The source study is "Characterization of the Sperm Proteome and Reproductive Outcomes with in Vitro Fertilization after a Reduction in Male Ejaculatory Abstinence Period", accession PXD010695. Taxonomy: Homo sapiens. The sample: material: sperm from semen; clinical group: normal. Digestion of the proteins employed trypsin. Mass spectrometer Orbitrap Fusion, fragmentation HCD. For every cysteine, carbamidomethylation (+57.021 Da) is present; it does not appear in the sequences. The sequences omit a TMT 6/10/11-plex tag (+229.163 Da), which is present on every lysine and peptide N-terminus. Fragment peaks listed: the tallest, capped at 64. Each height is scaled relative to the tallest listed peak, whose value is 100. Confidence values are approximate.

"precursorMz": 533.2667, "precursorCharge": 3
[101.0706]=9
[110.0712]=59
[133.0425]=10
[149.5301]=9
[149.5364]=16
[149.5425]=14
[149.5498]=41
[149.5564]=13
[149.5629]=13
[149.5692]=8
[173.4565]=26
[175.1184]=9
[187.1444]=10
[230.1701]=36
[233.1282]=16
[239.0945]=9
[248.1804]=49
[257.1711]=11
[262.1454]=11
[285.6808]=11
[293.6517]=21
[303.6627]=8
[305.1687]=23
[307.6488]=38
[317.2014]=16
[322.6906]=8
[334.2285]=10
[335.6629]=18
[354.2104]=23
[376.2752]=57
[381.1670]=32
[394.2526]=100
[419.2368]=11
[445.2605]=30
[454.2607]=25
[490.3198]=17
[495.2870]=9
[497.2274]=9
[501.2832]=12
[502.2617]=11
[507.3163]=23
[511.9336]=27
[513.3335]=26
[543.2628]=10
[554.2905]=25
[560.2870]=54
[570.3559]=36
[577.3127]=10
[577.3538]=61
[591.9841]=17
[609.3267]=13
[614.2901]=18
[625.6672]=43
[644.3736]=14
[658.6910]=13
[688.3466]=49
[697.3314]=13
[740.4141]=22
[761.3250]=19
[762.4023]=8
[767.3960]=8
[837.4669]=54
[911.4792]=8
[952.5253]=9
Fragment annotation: 110.0712 (imm H); 133.0425 (imm C(cam)); 230.1701 (whole tag); 307.6488 (b(3) 2+); 317.2014 (b(1)); 376.2752 (y(1)); 381.1670 (b(4) 2+); 419.2368 (y(5) 2+); 454.2607 (b(2)); 490.3198 (y(2)); 511.9336 (precursor-CH4SO 3+); 577.3538 (y(3)); 614.2901 (b(3)); 697.3314 (b(4)-CH4SO); 740.4141 (y(4)); 761.3250 (b(4)); 837.4669 (y(5))
Call: SHCM[Oxidation]PYSNK
Confidence: 99%
Modifications: oxidation on M4; Formula: C62[13C]8H110N16[15N]2O20S2; Monoisotopic mass: 1596.7794 Da; Error: -0.7 ppm; Matched intensity: 36%; Source protein: Tripartite motif-containing protein 42 (TRIM42, Q8IWZ5); Position in protein: 194-202; Taxon: Homo sapiens; Neutral mass: 1596.778 Da; Order not shown by the fragments: none